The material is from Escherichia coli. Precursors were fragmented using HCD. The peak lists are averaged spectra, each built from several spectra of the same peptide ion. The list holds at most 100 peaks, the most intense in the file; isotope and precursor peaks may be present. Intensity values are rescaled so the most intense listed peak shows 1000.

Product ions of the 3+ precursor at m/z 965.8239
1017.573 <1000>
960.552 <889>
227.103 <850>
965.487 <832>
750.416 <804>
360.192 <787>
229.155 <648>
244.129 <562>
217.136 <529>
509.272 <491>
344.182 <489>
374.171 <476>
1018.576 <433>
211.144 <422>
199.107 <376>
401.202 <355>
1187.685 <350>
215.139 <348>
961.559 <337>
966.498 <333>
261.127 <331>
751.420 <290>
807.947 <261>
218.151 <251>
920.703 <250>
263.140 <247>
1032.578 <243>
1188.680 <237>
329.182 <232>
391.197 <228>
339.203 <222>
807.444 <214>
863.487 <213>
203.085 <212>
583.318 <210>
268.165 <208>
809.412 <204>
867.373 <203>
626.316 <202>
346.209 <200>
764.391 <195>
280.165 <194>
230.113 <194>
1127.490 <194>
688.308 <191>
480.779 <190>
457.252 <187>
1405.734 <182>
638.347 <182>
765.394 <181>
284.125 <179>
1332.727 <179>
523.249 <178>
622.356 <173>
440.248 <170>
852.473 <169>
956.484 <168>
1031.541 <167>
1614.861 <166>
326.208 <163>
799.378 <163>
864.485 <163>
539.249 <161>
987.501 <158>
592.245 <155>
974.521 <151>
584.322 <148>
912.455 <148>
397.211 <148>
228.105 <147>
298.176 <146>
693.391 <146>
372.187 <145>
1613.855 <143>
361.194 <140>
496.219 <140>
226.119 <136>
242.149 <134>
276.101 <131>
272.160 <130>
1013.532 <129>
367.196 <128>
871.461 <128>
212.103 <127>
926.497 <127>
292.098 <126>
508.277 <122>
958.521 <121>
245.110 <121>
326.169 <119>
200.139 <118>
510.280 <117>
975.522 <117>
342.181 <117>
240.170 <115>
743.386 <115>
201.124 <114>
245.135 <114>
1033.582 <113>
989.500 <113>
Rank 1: (gg)-LMPEFWQFPTVSMGLGPIGAIYQAK (prob. 0.99)
Residues whose order the peaks leave open: L1-V11, S12-M13, G14-L15, A24-K25
Fragment annotation: a1 at 200.14 | y2-NH3 at 201.12 | y2 at 218.15 | IGA internal at 242.15 | LGP internal at 268.17 | SMG internal at 276.10 | PTV-H2O internal at 280.17 | PTV internal at 298.18 | y3-NH3 at 329.18 | PIGA internal at 339.20 | y3 at 346.21 | y7-NH3^2 at 367.20 | PEF internal at 374.17 | y9^2 at 480.78 | y4 at 509.27 | y4+i at 510.28 | y5 at 622.36 | PEFWQ internal at 688.31 | y6 at 693.39 | y7 at 750.42 | y7+i at 751.42 | y8 at 863.49 | y8+i at 864.49 | y9 at 960.55 | y9+i at 961.56 | y10 at 1017.57 | y10+i at 1018.58 | y12 at 1187.69 | y12+i at 1188.68 | y14 at 1405.73